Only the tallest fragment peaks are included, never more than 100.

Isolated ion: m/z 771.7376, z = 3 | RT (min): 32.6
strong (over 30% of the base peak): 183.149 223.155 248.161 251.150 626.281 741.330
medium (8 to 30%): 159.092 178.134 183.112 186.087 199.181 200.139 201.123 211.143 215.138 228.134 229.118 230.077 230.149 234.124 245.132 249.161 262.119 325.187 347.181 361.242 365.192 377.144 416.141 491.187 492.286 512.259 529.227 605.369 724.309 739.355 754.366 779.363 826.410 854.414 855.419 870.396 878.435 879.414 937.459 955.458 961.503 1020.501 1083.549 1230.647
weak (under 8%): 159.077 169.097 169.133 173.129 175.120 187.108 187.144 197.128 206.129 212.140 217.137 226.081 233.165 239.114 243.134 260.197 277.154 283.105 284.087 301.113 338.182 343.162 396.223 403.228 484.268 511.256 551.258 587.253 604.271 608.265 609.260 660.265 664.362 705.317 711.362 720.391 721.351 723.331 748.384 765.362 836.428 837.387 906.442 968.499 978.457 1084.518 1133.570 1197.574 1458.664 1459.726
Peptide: HINFNDLTKPINADDIMITK (prob. 99%)
Modified residues: none
Calculated mass: 2312.1835 Da
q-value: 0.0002
Protein match: Vesicle-fusing ATPase (PF3D7_0303000, O77313)
Position in protein: 491-510
Precursor neutral mass: 2312.191 Da
Residues the ladder does not order: H1-I2, N5-D6, A13-D14, T19-K20
Fragment ions:
- 248.16: y2 +TK
- 361.24: y3 +I
- 492.29: y4 +M
- 605.37: y5 +I
- 720.39: y6 +D
- 906.44: y8 +AD
- 1020.50: y9 +N
- 1133.57: y10 +I
- 1230.65: y11 +P
- 251.15: b2 +HI
- 365.19: b3 +N
- 512.26: b4 +F
- 741.33: b6 +ND
- 854.41: b7 +L
- 955.46: b8 +T
- 1083.55: b9 +K
- 230.15: y2-H2O
- 347.18: b3-H2O
- 723.33: b6-H2O
- 724.31: b6-NH3
- 837.39: b7-NH3
- 937.46: b8-H2O
- 223.16: a2
- 484.27: a4
- 301.11: int. NAD
- 325.19: int. PIN
- 343.16: int. NDL
- 377.14: int. FND
- 396.22: int. PINA
- 416.14: int. NADD
- 491.19: int. NFND
- 626.28: int. PINADD

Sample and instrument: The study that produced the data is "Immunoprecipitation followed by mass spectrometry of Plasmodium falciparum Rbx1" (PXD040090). Taxonomy: Plasmodium falciparum 3D7. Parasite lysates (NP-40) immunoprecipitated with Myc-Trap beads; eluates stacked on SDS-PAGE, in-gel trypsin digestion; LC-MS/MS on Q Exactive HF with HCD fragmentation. Sample conditions: genotype: episomal PfRbx1-myc expression; treatment: Myc-Trap immunoprecipitation; extract: anti-Myc immunoprecipitate eluate. Proteolysis was carried out with trypsin. Fragmentation: HCD; instrument: Q Exactive HF.